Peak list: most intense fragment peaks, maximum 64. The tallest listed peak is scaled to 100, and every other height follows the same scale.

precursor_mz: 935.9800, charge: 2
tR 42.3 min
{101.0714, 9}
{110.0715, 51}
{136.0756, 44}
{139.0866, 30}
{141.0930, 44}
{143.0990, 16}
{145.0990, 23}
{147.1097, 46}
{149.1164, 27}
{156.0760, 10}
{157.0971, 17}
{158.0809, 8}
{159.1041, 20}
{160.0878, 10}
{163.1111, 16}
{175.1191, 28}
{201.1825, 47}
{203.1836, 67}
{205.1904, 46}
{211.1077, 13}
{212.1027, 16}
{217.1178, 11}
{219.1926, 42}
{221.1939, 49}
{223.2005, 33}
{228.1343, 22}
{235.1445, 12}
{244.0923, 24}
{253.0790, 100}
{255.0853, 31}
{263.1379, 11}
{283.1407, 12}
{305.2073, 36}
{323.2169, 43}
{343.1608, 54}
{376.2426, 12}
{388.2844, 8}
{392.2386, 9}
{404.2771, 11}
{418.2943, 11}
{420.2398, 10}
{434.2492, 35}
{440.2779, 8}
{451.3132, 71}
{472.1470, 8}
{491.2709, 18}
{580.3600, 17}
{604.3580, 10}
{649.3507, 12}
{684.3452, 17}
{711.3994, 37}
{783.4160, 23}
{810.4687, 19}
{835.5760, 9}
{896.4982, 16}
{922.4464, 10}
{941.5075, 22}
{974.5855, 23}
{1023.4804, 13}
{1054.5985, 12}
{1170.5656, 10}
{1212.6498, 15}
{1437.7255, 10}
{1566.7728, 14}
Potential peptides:
* VQDMGGAGTLMVMEK(+304.21), probability 90%
Modified residues: an iTRAQ 8-plex tag on K15; Elemental formula: C71[13C]7H135N20[15N]O25S3; Calculated mass: 1869.9305 Da; Intensity explained: 19%; Organism: Penaeus vannamei; Order not fixed by the main ion series: V1-Q2, M4-A7, G8-T9
Fragment assignments:
mz,ion
451.3132,y1
343.1608,b3
711.3994,y3
228.1343,b2
941.5075,y5
810.4687,y4
580.3600,y2
1212.6498,y8
211.1077,b2-17
1054.5985,y6
101.0714,immonium Q

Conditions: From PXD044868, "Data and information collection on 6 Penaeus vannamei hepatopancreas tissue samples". Sampled organism(s): Penaeus vannamei. Conditions of this sample: material: hepatopancreas; treatment: white spot syndrome virus infection; time: 12 h post infection. Cleaved with trypsin. Analysis was carried out on Q Exactive HF.